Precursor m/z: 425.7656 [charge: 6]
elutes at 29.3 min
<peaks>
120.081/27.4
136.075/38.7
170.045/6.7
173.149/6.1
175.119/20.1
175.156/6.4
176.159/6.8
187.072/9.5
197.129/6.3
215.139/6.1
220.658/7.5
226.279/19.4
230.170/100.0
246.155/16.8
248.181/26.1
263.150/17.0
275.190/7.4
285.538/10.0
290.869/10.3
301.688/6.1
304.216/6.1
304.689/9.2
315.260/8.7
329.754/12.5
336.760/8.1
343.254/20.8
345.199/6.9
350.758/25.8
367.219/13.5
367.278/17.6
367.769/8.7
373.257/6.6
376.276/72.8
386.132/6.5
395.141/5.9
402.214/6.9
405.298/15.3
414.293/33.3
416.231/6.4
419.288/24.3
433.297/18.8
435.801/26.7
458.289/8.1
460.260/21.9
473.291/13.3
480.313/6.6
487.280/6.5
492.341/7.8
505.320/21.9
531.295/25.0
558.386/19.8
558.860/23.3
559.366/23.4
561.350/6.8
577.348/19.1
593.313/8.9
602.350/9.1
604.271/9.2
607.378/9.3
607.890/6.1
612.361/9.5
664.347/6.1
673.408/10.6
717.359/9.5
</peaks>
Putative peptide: [+229.1629]-IK[+229.1629]HQEELTELHK[+229.1629]K[+229.1629]
Confidence: firm
Modifications: a TMT 6/10/11-plex tag on the N-terminus, a TMT 6/10/11-plex tag on K2, a TMT 6/10/11-plex tag on K12 and a TMT 6/10/11-plex tag on K13
Mass error: -0.5 ppm
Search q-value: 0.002
Fragment assignments: 376.28 -> y1 +K[+229.1629], 435.80 -> y3^2 +HK[+229.1629], 290.87 -> y3^3, 492.34 -> y4^2 +L, 343.25 -> b1 +[+229.1629]-I, 350.76 -> b2^2 +K[+229.1629], 419.29 -> b3^2 +H, 612.36 -> b6^2 +QEE, 315.26 -> a1, 230.17 -> intact tag

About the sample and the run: This one is from Homo sapiens. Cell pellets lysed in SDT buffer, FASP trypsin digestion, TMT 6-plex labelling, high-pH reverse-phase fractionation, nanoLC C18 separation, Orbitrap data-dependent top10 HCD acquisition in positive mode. Sample details: strain: SaOS-2; material: osteosarcoma cells; tmt mix: MST4 overexpression and empty vector control, three replicates each. The digesting enzyme was trypsin. Peptides were fragmented with HCD and the spectra were recorded on Orbitrap Fusion.